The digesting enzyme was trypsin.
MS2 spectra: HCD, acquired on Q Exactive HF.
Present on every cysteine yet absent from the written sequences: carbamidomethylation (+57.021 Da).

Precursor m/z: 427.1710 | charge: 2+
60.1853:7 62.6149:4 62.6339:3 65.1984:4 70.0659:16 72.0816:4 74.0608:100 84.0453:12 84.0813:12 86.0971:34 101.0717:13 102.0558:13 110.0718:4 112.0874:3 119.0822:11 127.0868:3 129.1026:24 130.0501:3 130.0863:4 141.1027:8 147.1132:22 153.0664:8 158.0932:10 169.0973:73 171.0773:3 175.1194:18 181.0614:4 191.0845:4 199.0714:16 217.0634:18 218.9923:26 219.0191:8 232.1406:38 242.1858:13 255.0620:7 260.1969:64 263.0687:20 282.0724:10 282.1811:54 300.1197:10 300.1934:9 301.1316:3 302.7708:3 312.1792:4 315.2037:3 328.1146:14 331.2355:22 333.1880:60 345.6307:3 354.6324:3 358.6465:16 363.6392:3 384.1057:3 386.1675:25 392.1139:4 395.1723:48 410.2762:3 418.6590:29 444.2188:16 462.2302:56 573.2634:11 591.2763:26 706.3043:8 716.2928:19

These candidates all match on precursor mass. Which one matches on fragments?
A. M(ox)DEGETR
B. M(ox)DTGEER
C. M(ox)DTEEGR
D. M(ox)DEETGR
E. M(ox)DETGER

Candidate D: M(ox)DEETGR. Matched b and y fragment ions: 6 for A, 4 for B, 5 for C, 8 for D and 6 for E.

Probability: 0.99
Peak identities: 175.1194 -> y1, 232.1406 -> y2, 333.1880 -> y3, 462.2302 -> y4, 591.2763 -> y5, 706.3043 -> y6, 263.0687 -> b2, 392.1139 -> b3, 158.0932 -> y1-NH3, 444.2188 -> y4-H2O, 573.2634 -> y5-H2O, 199.0714 -> b2-CH4SO, 328.1146 -> b3-CH4SO, 395.1723 -> precursor-CH4SO(2+), 418.6590 -> precursor-NH3(2+), 74.0608 -> imm(T), 84.0453 -> imm(E-H2O), 102.0558 -> imm(E), 112.0874 -> imm(R-NH3)